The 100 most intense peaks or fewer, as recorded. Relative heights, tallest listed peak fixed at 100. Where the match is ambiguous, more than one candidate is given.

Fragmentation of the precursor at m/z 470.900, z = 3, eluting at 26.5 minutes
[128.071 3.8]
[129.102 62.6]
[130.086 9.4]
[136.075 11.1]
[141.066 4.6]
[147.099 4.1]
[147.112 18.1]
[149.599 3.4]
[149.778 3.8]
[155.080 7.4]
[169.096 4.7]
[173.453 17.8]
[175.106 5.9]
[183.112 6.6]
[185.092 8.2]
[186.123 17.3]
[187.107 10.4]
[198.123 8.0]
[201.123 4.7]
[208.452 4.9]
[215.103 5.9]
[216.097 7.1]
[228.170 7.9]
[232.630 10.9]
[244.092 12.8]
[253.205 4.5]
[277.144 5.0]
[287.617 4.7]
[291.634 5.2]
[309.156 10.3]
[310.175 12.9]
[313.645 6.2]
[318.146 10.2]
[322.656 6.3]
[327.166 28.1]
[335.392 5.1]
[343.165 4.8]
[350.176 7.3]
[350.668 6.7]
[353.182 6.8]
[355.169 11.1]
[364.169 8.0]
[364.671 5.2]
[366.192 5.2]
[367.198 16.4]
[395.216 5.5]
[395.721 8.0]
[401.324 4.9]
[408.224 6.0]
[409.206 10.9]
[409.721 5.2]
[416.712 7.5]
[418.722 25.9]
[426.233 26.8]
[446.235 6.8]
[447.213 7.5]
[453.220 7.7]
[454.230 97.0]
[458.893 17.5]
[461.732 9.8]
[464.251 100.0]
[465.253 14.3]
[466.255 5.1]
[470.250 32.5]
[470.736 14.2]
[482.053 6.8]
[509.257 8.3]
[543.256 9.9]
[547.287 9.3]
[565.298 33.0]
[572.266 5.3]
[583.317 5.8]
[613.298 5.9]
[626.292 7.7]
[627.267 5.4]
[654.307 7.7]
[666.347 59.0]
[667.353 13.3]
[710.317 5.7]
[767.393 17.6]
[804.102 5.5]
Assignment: GKNENTTTTPGYK - confident, 99%
Modified residues: none
Chemical formula: C59H95N17O23
Monoisotopic mass: 1409.6787 Da
Explained intensity: 46%
Bond coverage: 9 of 12
Organism: Enterocloster hominis
Neutral mass: 1409.678 Da
Fragment assignments:
y1-H2O: 129.10
y1-NH3: 130.09
imm. Y: 136.08
y1: 147.11
b2-NH3: 169.10
b2: 186.12
y4++: 232.63
y2: 310.18
b6-H2O++: 313.65
int PGY: 318.15
b6++: 322.66
y3-NH3: 350.18
b7-H2O++: 364.17
b7-H2O++ iso1: 364.67
y3: 367.20
y4: 464.25
y4 iso1: 465.25
y4 iso2: 466.26
b5: 543.26
y5-H2O: 547.29
y5: 565.30
y11++: 613.30
b6-H2O: 626.29
b6-NH3: 627.27
y6: 666.35
y6 iso1: 667.35
y7: 767.39

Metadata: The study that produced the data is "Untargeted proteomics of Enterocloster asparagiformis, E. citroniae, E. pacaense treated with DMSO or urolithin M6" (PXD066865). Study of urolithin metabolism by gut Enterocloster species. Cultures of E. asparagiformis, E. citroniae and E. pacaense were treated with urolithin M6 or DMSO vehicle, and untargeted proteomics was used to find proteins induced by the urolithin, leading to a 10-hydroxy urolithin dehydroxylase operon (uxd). Experimental condition: material: cell lysate; treatment: vehicle (DMSO); time: 4 h. Peptides were produced with trypsin as the protease. The instrument used was Orbitrap Fusion.